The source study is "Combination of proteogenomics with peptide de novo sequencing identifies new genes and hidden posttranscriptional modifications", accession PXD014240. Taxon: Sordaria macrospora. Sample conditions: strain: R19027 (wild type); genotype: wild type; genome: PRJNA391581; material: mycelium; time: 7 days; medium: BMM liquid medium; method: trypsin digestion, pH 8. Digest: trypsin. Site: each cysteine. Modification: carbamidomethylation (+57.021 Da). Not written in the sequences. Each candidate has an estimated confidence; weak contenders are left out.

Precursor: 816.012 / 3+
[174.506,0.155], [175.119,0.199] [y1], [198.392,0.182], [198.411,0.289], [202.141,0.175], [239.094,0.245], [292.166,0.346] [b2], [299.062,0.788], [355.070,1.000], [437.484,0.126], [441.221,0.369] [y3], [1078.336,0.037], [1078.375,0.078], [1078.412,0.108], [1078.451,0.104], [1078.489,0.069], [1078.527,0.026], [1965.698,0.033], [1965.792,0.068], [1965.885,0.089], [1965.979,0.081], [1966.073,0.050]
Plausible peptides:
1) YKSVADM[+15.9949]GQTGPHEEDEDHER | 60%
2) none of these | 40%
Precursor neutral mass: 2445.014 Da